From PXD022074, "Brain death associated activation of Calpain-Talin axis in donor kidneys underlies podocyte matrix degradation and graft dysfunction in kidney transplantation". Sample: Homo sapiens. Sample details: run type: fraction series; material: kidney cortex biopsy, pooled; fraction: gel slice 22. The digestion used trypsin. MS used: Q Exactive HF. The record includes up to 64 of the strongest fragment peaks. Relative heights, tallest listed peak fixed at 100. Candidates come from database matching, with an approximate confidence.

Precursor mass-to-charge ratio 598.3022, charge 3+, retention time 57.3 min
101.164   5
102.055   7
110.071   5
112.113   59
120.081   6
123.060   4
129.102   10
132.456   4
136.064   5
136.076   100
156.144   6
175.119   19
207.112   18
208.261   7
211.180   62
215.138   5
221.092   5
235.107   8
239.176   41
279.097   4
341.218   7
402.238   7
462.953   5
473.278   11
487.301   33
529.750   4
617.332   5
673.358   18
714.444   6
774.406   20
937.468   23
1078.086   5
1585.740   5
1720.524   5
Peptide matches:
#1 (+26)-VLYAYGYYTGEPSKR, probability 0.85
#2 none of these, probability 0.15
Modified residues: an acetaldehyde adduct on the N-terminus | Theoretical neutral mass: 1791.8832 Da | Intensity explained: 69% | Organism: Homo sapiens | Neutral mass: 1791.885 Da | Order taken from the database: V1-L2, Y5-Y7, G10-E11, P12-K14
Peak labels:
ion	m/z
imm(E)	102.055
imm(Y)	136.076
y1	175.119
YA-CO internal	207.112
a2	211.180
YG internal	221.092
YA internal	235.107
b2	239.176
b3	402.238
b4	473.278
y4	487.301
y6	673.358
y7	774.406
y8	937.468